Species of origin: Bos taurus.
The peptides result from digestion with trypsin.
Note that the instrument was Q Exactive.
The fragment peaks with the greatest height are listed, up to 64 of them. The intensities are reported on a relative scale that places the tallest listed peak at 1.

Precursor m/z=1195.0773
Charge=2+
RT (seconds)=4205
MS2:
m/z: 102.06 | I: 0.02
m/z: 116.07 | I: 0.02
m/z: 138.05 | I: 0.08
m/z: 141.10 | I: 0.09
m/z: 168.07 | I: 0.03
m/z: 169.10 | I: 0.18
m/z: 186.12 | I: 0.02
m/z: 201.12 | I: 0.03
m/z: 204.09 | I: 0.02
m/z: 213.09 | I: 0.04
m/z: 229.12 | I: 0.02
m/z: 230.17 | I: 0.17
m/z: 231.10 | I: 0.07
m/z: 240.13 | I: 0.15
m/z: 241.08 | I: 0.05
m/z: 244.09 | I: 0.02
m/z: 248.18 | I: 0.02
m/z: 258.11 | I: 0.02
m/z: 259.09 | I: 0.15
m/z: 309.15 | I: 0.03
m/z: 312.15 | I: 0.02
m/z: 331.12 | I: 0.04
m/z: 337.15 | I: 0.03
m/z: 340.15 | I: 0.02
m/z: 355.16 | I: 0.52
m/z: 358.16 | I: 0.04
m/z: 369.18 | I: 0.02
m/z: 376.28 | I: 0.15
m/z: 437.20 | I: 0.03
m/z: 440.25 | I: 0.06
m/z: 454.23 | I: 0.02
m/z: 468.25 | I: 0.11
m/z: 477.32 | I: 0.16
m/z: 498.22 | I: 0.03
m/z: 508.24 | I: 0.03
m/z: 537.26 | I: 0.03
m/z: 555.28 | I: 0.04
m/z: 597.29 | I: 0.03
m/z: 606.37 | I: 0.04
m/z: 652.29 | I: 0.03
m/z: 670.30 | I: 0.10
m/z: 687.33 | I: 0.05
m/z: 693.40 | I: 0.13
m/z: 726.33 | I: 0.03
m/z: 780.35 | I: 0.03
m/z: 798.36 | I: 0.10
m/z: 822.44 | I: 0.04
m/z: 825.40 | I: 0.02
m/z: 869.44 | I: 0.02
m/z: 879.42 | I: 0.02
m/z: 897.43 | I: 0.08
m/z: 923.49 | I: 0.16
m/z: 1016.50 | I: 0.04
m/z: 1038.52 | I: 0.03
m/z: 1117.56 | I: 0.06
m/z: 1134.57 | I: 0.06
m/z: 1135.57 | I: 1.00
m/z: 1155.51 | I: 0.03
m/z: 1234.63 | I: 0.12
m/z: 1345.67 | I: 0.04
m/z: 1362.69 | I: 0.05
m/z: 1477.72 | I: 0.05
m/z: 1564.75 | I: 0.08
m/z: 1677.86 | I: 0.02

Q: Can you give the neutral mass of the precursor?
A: 2388.140 Da; that is (m/z − 1.00728) times 2.

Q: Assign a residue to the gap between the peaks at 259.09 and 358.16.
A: The observed gap, 99.07, agrees with the residue mass of valine (V), 99.07.

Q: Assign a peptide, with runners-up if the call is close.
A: EEVPAADLSDQVPDTESETK(+229.16) - firm, 99%

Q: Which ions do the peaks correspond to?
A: 102.06 is a1, 141.10 is int(PA-28), 169.10 is int(PA), 201.12 is int(LS), 213.09 is int(PD), 229.12 is int(EV), 230.17 is intact tag, 231.10 is a2, 240.13 is int(PAA), 241.08 is b2-18, 244.09 is int(DQ), 258.11 is int(AAD), 259.09 is b2, 312.15 is int(VPD), 331.12 is int(SDQ), 340.15 is b3-18, 355.16 is int(PAAD), 358.16 is b3, 376.28 is y1, 437.20 is b4-18, 468.25 is int(PAADL), 477.32 is y2, 508.24 is b5-18, 555.28 is int(PAADLS), 597.29 is b6, 606.37 is y3, 693.40 is y4, 822.44 is y5, 825.40 is b8, 923.49 is y6, 1016.50 is y17(2+), 1038.52 is y7, 1117.56 is y8-18, 1135.57 is y8, 1155.51 is b11, 1234.63 is y9, 1345.67 is y10-17, 1362.69 is y10, 1477.72 is y11, 1564.75 is y12

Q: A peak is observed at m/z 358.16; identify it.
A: The peak at m/z 358.16 belongs to b3, i.e. the first 3 residues (EEV), charge 1+.